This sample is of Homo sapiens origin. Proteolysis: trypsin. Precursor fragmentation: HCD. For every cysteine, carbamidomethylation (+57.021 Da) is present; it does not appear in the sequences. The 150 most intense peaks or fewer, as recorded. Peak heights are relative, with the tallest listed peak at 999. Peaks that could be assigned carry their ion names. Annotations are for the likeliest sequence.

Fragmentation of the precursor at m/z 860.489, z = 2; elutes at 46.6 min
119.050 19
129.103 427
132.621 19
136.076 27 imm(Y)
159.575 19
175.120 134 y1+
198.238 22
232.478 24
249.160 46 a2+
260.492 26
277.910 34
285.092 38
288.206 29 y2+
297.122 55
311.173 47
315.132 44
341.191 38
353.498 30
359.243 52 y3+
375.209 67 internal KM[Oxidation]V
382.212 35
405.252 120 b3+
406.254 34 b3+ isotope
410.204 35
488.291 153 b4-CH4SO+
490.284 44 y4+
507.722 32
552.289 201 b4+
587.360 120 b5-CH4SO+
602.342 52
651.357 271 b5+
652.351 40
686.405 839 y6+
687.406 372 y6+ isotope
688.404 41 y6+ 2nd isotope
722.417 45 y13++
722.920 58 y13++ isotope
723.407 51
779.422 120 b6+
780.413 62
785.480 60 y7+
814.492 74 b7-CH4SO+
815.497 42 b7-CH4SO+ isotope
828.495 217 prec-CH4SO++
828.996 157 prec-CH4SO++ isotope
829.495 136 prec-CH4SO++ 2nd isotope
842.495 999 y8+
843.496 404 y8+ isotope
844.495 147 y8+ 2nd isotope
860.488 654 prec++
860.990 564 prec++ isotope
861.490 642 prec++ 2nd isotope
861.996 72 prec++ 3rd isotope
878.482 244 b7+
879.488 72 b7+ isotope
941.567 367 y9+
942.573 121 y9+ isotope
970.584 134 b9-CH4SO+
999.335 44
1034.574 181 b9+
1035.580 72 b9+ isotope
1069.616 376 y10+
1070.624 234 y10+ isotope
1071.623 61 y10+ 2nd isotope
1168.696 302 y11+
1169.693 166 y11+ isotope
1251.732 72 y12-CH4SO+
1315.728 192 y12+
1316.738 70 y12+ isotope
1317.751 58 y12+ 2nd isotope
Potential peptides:
1) YLKM[Oxidation]VQVGVPVMAIR [confident]
Molecular formula: C78H134N20O19S2
Intensity explained: 89%
Backbone bonds with an ion: 12 of 14
Organism: Homo sapiens
Residues whose order the peaks leave open: Y1-L2, P10-V11